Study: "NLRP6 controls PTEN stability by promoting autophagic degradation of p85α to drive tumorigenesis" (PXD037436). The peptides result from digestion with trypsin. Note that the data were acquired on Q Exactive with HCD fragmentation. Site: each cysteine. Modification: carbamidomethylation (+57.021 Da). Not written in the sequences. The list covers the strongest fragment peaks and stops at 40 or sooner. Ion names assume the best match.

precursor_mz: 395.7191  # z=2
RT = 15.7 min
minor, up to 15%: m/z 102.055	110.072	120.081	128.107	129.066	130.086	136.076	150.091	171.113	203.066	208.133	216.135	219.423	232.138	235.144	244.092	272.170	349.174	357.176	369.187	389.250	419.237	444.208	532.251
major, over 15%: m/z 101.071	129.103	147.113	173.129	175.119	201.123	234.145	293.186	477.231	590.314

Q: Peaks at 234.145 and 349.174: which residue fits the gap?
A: With a residue mass of 115.027, aspartate (D) matches the gap of 115.029.

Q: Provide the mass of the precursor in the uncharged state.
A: 789.424 Da. Working: subtract the proton mass 1.00728 from the m/z, then multiply by 2.

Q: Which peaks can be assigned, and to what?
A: 101.07 is int. GA-28; 129.07 is int. GA; 129.10 is y1-18; 130.09 is y1-17; 147.11 is y1; 171.11 is int. LG; 173.13 is a2; 201.12 is b2; 203.07 is int. DS; 216.14 is y2-18; 234.15 is y2; 244.09 is int. GAD; 349.17 is y3; 357.18 is int. LGAD; 477.23 is y5; 590.31 is y6

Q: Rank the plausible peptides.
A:
#1 TVLGADSK, 0.98

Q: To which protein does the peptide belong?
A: Holliday junction recognition protein (HJURP, Q8NCD3), residues 108 to 115.

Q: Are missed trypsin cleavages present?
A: None.

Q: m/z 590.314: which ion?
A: m/z 590.314 corresponds to y6, i.e. the last 6 residues (LGADSK), charge 1+.